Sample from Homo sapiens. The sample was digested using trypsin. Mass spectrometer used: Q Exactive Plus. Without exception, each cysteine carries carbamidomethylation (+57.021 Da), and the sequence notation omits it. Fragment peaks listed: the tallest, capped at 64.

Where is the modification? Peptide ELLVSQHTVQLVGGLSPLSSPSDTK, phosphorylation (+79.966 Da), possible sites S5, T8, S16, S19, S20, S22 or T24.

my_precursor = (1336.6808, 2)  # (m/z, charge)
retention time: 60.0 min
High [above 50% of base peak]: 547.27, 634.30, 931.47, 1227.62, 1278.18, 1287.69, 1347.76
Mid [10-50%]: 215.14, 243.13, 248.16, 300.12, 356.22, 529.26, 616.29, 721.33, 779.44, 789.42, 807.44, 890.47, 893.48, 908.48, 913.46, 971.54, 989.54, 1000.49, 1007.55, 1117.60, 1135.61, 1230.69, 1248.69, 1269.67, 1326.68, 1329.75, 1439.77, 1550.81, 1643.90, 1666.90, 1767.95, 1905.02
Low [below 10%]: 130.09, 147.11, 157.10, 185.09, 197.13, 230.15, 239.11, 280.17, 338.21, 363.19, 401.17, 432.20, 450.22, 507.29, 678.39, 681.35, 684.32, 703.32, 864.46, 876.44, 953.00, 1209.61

The observation of y7 at 721.33 and y9 at 931.47 is consistent with S16 and inconsistent with S19. ion(s): y6 at 634.30, y7 at 721.33 and y9 at 931.47 | fits: S16 | does not fit: S20. y5 at 547.27, y6 at 634.30 and y9 at 931.47 will fit S16 but will not fit S22. With the modification at S16, the peptide reads ELLVSQHTVQLVGGLS[+79.9663]PLSSPSDTK.

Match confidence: 0.99
Peak annotations:
- 130.09: y1-NH3
- 147.11: y1
- 157.10: int. VG
- 185.09: int. SP
- 215.14: a2
- 230.15: y2-H2O
- 239.11: int. HT
- 243.13: b2
- 248.16: y2
- 300.12: int. PSD
- 338.21: b3-H2O
- 356.22: b3
- 363.19: y3
- 401.17: int. PSDT
- 450.22: y4
- 529.26: y5-H2O
- 547.27: y5
- 616.29: y6-H2O
- 634.30: y6
- 703.32: y7-H2O
- 721.33: y7
- 779.44: a7
- 789.42: b7-H2O
- 807.44: b7
- 890.47: b8-H2O
- 908.48: b8
- 913.46: y9-H2O
- 931.47: y9
- 953.00: y19-H3PO4++
- 989.54: b9-H2O
- 1000.49: y10-H3PO4
- 1007.55: b9
- 1117.60: b10-H2O
- 1135.61: b10
- 1227.62: y13-H3PO4
- 1230.69: b11-H2O
- 1248.69: b11
- 1287.69: precursor-H3PO4++
- 1326.68: y14-H3PO4
- 1329.75: b12-H2O
- 1347.76: b12
- 1439.77: y15-H3PO4
- 1643.90: b16-H3PO4
- 1666.90: y17-H3PO4
- 1767.95: y18-H3PO4
- 1905.02: y19-H3PO4